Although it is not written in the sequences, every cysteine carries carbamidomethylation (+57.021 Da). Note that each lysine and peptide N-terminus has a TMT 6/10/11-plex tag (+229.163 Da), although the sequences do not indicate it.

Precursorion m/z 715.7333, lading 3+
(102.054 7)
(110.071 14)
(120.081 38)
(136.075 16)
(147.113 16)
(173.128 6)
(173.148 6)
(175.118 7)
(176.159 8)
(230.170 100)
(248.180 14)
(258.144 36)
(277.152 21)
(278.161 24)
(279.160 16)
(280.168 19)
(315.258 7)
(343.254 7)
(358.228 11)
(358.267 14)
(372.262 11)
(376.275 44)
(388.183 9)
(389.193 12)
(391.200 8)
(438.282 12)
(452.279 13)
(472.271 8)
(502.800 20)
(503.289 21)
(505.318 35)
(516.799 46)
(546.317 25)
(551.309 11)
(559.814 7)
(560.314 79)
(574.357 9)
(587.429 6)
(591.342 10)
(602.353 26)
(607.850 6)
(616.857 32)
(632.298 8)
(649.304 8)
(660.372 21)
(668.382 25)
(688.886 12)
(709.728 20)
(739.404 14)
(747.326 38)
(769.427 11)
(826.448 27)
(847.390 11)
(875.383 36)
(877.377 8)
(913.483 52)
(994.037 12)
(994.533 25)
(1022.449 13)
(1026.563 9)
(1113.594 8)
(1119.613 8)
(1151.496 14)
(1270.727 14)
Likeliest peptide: KGVCESISGTYEK
Probability: 99%
Mods: only the fixed ones
Elemental formula: C85[13C]12H160N19[15N]3O29S
Precursor error: +1.2 ppm
Intensity explained: 54%
Backbone bonds with an ion: 11 of 12
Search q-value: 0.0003
Order not fixed by the main ion series: G2-V3
Peaks accounted for:
102.054	E immonium
136.075	Y immonium
230.170	whole tag
258.144	internal ISG
358.267	y1-H2O
372.262	b3++
376.275	y1
452.279	b4++
505.318	y2
516.799	b5++
551.309	b6-H2O++
560.314	b6++
587.429	b1
607.850	b7-H2O++
616.857	b7++
660.372	b8++
668.382	y3
688.886	b9++
709.728	p-H2O+++
739.404	b10++
769.427	y4
826.448	y5
913.483	y6
1026.563	y7
1113.594	y8
1119.613	b6

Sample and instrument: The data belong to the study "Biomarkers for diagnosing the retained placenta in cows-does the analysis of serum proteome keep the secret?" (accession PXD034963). The sample comes from Bos taurus. Recorded for this sample: material: serum; time: 12-24 h after calving; mixed groups: retained placenta and physiologic puerperium samples plus pooled internal standard. Enzyme: trypsin. The instrument was Q Exactive.